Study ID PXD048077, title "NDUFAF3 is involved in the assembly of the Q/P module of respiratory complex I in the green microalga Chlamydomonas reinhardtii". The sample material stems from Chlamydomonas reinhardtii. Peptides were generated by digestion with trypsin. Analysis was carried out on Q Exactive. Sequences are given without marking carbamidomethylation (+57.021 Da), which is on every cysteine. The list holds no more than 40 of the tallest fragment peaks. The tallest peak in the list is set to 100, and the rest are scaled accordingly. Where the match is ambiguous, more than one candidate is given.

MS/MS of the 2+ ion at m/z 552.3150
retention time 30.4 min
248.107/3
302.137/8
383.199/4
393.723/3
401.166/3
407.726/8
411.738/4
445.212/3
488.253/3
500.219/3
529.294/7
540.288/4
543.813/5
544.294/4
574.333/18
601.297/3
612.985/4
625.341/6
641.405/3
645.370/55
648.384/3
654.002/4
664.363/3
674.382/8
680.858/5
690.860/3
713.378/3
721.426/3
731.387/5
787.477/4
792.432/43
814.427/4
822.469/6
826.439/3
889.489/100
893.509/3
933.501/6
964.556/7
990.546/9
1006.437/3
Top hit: LTPFAASQLR [99%]
Mass error: +1.8 ppm
Backbone bonds with an ion: 5 of 9
Species: Chlamydomonas reinhardtii
Fragment annotation: 889.489 -> y(8), 645.370 -> y(6), 792.432 -> y(7), 574.333 -> y(5), 990.546 -> y(9)
Looks chimeric with: TLKGETTTEAVDAATAEKVFK/4 at m/z 553.30, with 721.426 -> y(6), 822.469 -> y(7), 893.509 -> y(8), 964.556 -> y(9)